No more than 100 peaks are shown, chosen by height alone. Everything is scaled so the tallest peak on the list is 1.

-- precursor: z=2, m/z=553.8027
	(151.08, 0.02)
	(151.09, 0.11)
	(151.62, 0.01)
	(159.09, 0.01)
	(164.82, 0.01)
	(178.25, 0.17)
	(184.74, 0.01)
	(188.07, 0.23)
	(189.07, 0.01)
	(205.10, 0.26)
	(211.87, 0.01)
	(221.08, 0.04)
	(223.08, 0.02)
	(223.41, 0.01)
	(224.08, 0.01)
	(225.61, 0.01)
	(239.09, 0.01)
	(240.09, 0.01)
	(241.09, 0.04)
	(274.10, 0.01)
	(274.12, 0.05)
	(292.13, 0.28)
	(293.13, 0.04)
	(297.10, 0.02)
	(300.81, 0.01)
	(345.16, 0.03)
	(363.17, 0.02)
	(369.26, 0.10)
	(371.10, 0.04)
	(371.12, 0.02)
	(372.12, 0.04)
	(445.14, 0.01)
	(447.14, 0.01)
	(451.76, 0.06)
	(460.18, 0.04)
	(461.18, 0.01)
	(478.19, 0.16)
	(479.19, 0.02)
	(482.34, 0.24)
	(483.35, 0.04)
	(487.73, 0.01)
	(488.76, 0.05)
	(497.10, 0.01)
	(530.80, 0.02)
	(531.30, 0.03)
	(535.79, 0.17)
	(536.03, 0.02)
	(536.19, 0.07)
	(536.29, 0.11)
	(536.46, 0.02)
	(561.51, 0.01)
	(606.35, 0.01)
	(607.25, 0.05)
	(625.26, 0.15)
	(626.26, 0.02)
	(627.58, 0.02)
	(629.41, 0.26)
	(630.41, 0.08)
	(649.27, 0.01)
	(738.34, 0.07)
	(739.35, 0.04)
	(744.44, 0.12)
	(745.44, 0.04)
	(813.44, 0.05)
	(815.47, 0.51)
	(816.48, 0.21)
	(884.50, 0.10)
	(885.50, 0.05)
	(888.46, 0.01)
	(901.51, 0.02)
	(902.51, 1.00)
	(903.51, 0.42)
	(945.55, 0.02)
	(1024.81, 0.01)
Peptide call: RVIIFDASW, very high
Modifications: none; Chemical formula: C53H79N13O13; Mass error: -1.1 ppm; Intensity explained: 74%; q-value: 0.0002; From protein: Transcriptional regulator ATRX (ATRX, P46100); Order not fixed by the main ion series: R1-I3
Assignments: y1 at 205.10, y2 at 292.13, y3 at 363.17, y4 at 478.19, y5 at 625.26, y6 at 738.34, b3 at 369.26, b4 at 482.34, b5 at 629.41, b6 at 744.44, b7 at 815.47, b8 at 902.51, b8++ at 451.76, y2-H2O at 274.12, y3-H2O at 345.16, y4-H2O at 460.18, y5-H2O at 607.25, b8-H2O at 884.50, int(DAS) at 274.10, immonium W at 159.09, y2 iso1 at 293.13, y4-H2O iso1 at 461.18, y4 iso1 at 479.19, b4 iso1 at 483.35, y5 iso1 at 626.26, b5 iso1 at 630.41, y6 iso1 at 739.35, b6 iso1 at 745.44, b7 iso1 at 816.48, b8-H2O iso1 at 885.50, b8 iso1 at 903.51

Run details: Organism(s): Homo sapiens. Keep in mind that nobody digested this sample with a protease before measuring it. Peptide fragmentation: CID.